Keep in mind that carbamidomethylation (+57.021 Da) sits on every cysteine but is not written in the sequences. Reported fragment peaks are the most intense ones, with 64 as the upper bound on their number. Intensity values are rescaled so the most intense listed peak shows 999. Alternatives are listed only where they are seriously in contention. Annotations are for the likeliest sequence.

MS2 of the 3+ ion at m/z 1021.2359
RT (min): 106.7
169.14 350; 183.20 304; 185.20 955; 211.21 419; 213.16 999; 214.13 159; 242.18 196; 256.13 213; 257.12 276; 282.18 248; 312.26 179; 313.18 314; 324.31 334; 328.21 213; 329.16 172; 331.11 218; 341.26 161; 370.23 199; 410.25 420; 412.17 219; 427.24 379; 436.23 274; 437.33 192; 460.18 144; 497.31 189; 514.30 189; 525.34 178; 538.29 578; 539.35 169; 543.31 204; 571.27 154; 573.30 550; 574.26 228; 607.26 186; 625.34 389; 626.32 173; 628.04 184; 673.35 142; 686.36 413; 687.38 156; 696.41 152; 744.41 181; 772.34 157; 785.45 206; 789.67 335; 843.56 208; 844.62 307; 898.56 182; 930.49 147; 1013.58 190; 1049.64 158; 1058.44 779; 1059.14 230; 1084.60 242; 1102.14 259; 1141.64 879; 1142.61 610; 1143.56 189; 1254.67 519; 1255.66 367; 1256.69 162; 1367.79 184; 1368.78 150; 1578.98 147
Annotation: 436.23 (y4) | 573.30 (y5 +H) | 686.36 (y6 +L) | 785.45 (y7 +V) | 898.56 (y8 +I) | 1013.58 (y9 +D) | 1084.60 (y10 +A) | 1141.64 (y11 +G) | 571.27 (y11(2+)) | 1254.67 (y12 +L) | 628.04 (y12(2+)) | 1367.79 (y13 +L) | 789.67 (y15(2+) +PL) | 673.35 (y19(3+)) | 1058.44 (y20(2+) +P) | 213.16 (b2 +VL) | 312.26 (b3 +V) | 427.24 (b4 +D) | 331.11 (y3-H2O) | 844.62 (y16-H2O(2+)) | 625.34 (b6-NH3) | 772.34 (b7-NH3) | 930.49 (b9-NH3) | 185.20 (a2) | 574.26 (y5+i) | 626.32 (b6-NH3+i) | 687.38 (y6+i) | 1142.61 (y11+i) | 1255.66 (y12+i) | 1368.78 (y13+i)
Possible sequences:
1. VLVDNTFASPALQQPLLLGADIVLHSTTK (0.99)
Chemical formula: C139H229N35O42 | Calculated mass: 3060.6859 Da | Precursor mass error: -0.0 ppm | Share of listed intensity explained: 57% | Precursor neutral mass: 3060.686 Da | Order not fixed by the main ion series: V1-L2, N5-S9, A11-Q14, P15-L16, S26-K29

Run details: The biological material was derived from Mycolicibacterium smegmatis. The sample: material: whole cells; medium: Middlebrook 7H9; time: mid-exponential phase (OD600 0.8); genotype: nagA deletion mutant. The sample was digested using trypsin. Run on Orbitrap Fusion. Low-resolution MS/MS; allow 0.5 m/z on fragment masses.